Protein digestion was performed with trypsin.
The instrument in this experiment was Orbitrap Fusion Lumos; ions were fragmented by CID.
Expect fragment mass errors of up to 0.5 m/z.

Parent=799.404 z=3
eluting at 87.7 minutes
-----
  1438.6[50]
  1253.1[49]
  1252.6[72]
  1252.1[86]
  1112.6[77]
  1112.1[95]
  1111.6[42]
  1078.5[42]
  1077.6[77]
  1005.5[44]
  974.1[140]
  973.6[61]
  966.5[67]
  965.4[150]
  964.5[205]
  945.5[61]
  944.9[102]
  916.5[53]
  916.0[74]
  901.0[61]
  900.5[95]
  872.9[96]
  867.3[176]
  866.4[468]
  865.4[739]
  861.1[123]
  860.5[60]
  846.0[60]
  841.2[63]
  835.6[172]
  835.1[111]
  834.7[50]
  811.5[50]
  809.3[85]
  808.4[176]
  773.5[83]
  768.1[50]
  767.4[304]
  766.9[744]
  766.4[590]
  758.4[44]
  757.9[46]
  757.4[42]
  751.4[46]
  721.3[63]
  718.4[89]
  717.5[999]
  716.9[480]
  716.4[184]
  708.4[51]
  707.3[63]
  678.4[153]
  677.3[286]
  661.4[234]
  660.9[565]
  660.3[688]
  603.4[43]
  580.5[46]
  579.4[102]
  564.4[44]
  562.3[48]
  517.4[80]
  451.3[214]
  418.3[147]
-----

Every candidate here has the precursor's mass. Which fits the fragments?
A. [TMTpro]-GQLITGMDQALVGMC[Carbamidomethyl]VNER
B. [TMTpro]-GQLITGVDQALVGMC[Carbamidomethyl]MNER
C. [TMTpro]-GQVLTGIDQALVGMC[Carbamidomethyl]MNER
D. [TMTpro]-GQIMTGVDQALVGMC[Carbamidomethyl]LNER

Answer: A, [TMTpro]-GQLITGMDQALVGMC[Carbamidomethyl]VNER. Matched fragment ions of the b and y series: 11 for A, 5 for B, 3 for C and 3 for D.

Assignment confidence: high
Ion assignments: 418.3 is y3; 517.4 is y4; 603.4 is b3; 660.3 is b10++ or y5-NH3; 677.3 is y5; 678.4 is y5 iso1; 716.4 is b4; 716.9 is b11++; 766.4 is b12++; 808.4 is y6; 809.3 is y6 iso1; 860.5 is b14++; 865.4 is y7; 866.4 is y7 iso1; 964.5 is y8; 965.4 is y8 iso1; 1005.5 is b7; 1077.6 is y9; 1078.5 is y9 iso1; 1111.6 is b18++